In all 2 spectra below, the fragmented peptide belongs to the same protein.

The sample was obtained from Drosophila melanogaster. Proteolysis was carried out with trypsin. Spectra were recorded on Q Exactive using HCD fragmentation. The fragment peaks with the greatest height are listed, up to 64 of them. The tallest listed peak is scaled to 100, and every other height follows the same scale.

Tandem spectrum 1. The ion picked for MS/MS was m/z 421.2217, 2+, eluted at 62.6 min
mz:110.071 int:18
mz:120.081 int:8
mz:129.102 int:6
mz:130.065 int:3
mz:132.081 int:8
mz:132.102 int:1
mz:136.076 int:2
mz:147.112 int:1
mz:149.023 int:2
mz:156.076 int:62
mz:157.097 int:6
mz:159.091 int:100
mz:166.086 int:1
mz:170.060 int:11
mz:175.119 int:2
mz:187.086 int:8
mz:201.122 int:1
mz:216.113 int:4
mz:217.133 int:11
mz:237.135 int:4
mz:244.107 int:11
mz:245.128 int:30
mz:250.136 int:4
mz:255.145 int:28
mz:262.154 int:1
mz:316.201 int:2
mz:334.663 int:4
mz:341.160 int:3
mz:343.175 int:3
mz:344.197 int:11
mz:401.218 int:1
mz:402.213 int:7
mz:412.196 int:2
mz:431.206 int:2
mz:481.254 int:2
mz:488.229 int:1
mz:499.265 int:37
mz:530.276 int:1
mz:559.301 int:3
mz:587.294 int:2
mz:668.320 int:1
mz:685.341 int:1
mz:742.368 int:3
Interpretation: VGWPFVH
Reliability: near certain
Fragment annotation:
110.07 imm H
120.08 imm F
129.10 a2
156.08 y1
157.10 b2
159.09 imm W
216.11 internal GW-CO
217.13 internal PF-CO
237.14 y2-H2O
244.11 internal GW
245.13 internal PF
250.14 y4++
255.15 y2
341.16 internal GWP
343.18 b3
344.20 internal PFV
402.21 y3
431.21 internal WPF
481.25 y4-H2O
488.23 internal GWPF
499.27 y4
530.28 internal WPFV
559.30 a5
587.29 b5
685.34 y5
742.37 y6

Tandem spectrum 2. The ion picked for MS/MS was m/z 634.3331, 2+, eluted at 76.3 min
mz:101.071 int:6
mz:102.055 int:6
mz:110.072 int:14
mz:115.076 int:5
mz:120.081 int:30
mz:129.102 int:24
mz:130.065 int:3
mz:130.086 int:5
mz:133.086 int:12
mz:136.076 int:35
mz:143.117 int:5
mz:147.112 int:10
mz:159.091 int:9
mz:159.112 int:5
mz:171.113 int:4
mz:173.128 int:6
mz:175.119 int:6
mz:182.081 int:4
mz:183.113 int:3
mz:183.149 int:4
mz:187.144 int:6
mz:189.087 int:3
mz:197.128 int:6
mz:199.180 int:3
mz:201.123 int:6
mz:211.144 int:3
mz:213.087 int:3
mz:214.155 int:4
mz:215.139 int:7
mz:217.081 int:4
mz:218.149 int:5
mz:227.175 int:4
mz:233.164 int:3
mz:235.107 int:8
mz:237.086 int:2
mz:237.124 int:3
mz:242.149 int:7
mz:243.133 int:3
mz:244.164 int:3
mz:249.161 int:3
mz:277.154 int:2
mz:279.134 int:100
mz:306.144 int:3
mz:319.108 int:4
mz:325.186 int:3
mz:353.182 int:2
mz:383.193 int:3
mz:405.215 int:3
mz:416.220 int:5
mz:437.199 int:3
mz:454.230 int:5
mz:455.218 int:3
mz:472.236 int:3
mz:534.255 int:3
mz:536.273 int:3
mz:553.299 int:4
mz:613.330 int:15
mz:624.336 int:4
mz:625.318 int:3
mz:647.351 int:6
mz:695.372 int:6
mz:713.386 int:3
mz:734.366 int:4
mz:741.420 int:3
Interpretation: QIETVAAYLPY
Reliability: near certain
Fragment annotation:
101.07 a1
102.06 imm E
136.08 imm Y
182.08 y1
214.16 a2
242.15 b2
279.13 y2
306.14 internal AAY
353.18 b3-H2O
405.22 internal VAAY
454.23 b4-H2O
455.22 b4-NH3
472.24 b4
553.30 b5-H2O
624.34 b6-H2O
695.37 b7-H2O
713.39 b7

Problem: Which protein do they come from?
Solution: Purple acid phosphatase (Dmel\CG1637, X2JB52).

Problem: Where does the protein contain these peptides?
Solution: QIETVAAYLPY (207-217), VGWPFVH (328-334).

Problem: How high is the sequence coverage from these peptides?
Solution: 4%, that is 18 of 459 residues.